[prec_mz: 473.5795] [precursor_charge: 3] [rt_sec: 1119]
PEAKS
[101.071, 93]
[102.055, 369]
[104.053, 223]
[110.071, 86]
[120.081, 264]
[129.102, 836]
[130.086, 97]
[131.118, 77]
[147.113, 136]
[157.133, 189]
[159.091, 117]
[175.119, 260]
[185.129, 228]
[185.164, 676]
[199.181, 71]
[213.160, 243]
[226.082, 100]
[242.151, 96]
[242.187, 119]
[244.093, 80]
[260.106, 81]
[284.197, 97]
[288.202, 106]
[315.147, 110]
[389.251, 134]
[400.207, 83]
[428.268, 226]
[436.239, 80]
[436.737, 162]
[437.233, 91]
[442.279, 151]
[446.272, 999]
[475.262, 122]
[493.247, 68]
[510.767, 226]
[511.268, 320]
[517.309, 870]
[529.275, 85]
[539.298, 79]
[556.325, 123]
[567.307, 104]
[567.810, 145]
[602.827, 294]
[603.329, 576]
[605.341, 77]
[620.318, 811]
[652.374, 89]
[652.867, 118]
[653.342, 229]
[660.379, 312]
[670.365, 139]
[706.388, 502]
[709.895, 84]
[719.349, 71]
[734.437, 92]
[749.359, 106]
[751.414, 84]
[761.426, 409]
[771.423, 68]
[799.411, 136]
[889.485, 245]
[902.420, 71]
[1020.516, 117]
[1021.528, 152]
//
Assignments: 175.12 y1 | 288.20 y2 | 389.25 y3 | 446.27 y4 | 517.31 y5 | 620.32 y6 | 749.36 y7 | 242.19 b2 | 428.27 b3 | 556.33 b4 | 670.37 b5 | 799.41 b6 | 400.21 b6^2 | 902.42 b7 | 539.30 b4-NH3 | 653.34 b5-NH3 | 101.07 Imm-Q | 102.06 Imm-E | 159.09 Imm-W
Proposed peptide: KIWQNECAGTIR
ID confidence: confident
Bonds covered: 10 of 11
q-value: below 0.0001
Organism: Akkermansia muciniphila
Measured neutral mass: 1417.717 Da
Residues whose order the peaks leave open: K1-I2

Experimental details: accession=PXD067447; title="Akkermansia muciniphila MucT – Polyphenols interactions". The sample derives from Akkermansia muciniphila ATCC BAA-835. The sample: strain: MucT (ATCC BAA-835); material: cells; medium: basal medium; treatment: vehicle control; time: 21 h. Enzymatic digestion was performed using trypsin. Acquired on Orbitrap Exploris 480 with HCD.